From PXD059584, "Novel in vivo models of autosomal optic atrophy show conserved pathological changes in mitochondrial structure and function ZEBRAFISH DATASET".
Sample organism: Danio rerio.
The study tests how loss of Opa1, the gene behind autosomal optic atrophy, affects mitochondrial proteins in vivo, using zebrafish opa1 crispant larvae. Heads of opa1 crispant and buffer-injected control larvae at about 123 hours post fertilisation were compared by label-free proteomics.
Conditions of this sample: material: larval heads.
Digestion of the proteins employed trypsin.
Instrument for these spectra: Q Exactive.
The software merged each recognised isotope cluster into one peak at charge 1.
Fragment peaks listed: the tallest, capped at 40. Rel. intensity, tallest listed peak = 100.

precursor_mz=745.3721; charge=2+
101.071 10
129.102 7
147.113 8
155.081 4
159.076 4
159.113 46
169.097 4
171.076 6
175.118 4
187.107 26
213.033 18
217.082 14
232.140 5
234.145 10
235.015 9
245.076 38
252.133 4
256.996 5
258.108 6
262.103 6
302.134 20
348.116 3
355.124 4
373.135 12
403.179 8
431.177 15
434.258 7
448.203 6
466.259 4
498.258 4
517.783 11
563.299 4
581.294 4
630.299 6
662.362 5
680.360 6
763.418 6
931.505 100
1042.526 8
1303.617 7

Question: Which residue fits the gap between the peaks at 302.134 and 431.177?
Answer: With a residue mass of 129.043, glutamate (E) matches the gap of 129.043.

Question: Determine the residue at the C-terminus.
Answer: K, lysine.

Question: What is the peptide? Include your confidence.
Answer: {"SVDEQPATVETVSK": "99%"}

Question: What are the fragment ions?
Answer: 147.113: y1; 234.145: y2; 434.258: y4; 563.299: y5; 662.362: y6; 763.418: y7; 931.505: y9; 466.259: y9++; 1303.617: y12; 187.107: b2; 302.134: b3; 431.177: b4; 129.102: y1-H2O; 1042.526: y10-NH3; 169.097: b2-H2O; 159.113: a2; 403.179: a4; 217.082: int DE-CO; 245.076: int DE; 258.108: int EQ; 355.124: int DEQ-H2O; 373.135: int DEQ; 498.258: int PATVE; 101.071: imm Q

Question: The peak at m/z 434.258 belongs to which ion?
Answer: m/z 434.258 is labelled y4, which refers to the last 4 residues (TVSK), charge 1+.

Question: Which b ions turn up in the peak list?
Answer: b2, b3 and b4.

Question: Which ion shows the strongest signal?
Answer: m/z 931.505: y9, the last 9 residues (PATVETVSK), charge 1+.